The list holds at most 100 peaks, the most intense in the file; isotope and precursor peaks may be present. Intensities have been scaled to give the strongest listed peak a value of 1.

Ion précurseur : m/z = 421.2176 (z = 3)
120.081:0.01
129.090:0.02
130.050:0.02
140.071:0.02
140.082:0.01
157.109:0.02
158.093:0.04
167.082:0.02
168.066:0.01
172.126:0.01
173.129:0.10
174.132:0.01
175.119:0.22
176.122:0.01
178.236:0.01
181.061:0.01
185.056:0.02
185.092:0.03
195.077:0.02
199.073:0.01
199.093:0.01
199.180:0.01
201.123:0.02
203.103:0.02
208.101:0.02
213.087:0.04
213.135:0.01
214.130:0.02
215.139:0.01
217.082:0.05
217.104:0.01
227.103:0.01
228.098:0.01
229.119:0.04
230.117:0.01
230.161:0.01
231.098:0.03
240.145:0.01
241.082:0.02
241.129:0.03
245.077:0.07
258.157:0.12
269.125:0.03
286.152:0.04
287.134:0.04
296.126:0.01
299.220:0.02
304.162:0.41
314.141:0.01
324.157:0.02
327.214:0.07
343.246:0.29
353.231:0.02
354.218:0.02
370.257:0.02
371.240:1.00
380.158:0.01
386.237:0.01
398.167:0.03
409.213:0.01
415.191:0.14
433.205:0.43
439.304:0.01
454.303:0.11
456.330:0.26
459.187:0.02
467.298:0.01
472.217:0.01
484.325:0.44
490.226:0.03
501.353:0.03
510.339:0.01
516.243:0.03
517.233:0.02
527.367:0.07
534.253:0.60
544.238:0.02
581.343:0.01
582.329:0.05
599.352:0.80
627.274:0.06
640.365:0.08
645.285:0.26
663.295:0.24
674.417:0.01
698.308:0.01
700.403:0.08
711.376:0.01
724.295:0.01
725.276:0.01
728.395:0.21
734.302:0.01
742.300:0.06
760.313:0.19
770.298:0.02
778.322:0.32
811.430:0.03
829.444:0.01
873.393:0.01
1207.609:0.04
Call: RTLLDETEER, very high, 99%
Mods: none; Theoretical neutral mass: 1260.6310 Da; Precursor error: -0.0 ppm; Share of listed intensity explained: 84%; Bond coverage: 8 of 9; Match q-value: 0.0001; Stretches of unproven order: R1-T2
Marked peaks: 157.109 is y1-H2O; 158.093 is y1-NH3; 175.119 is y1; 176.122 is y1 isotope; 201.123 is int(LD-CO); 203.103 is int(ET-CO); 208.101 is y3-H2O 2+; 213.087 is int(ET-H2O); 215.139 is int(TL); 217.082 is int(DE-CO); 217.104 is y3 2+; 229.119 is int(LD); 230.161 is a2; 231.098 is int(ET); 240.145 is b2-H2O; 241.129 is b2-NH3; 245.077 is int(DE); 258.157 is b2; 286.152 is y2-H2O; 287.134 is y2-NH3; 304.162 is y2; 343.246 is a3; 353.231 is b3-H2O; 354.218 is b3-NH3; 371.240 is b3; 415.191 is y3-H2O; 433.205 is y3; 456.330 is a4; 467.298 is b4-NH3; 484.325 is b4; 516.243 is y4-H2O; 534.253 is y4; 581.343 is b5-H2O; 582.329 is b5-NH3; 599.352 is b5; 645.285 is y5-H2O; 663.295 is y5; 700.403 is a6; 728.395 is b6; 760.313 is y6-H2O; 778.322 is y6; 811.430 is b7-H2O; 829.444 is b7; 873.393 is y7-H2O

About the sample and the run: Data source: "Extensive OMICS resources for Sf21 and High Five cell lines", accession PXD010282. Species in the dataset: Spodoptera frugiperda and Trichoplusia ni. Cell pellets lysed by sonication in RapiGest, reduced/alkylated, TCA precipitated, LysC/trypsin digested, HLB desalted, offline high-pH RP fractionation into 10 pooled fractions; nanoLC-MS/MS DDA HCD on Orbitrap Fusion Lumos. Experimental condition: strain: High Five; material: cells; extract: tryptic peptides, high pH reversed-phase prefractionated; method: MaxQuant Andromeda peak list, HCD FTMS. The digest was prepared with trypsin. Fragment peaks have been charge-reduced to 1+ wherever their charge could be determined.